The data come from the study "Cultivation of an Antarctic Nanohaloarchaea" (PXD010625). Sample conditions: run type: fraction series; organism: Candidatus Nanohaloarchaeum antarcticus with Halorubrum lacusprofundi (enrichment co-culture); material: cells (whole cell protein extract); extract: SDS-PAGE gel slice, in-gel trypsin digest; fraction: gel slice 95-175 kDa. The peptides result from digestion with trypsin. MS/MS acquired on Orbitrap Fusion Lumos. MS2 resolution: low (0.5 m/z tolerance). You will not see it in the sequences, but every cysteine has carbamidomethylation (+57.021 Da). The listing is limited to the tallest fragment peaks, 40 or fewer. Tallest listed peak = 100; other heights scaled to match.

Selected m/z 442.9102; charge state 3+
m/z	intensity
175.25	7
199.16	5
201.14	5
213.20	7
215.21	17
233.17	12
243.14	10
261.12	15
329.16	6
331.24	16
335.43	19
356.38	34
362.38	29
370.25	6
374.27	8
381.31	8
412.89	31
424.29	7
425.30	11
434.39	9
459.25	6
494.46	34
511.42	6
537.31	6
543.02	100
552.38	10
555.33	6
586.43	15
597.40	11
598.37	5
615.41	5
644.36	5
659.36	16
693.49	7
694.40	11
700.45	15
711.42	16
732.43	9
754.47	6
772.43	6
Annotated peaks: 175.25: y1, 331.24: y2, 711.42: y6, 356.38: y6++, 412.89: y7++, 494.46: y8++, 543.02: y9++, 362.38: y9+++, 243.14: b2, 693.49: y6-H2O, 694.40: y6-NH3, 215.21: a2
Possible identities:
- LEPYLPAPDRR (prob. 0.99)
Molecular formula: C60H95N17O17
Precursor error: -0.3 ppm
Explained intensity: 56%
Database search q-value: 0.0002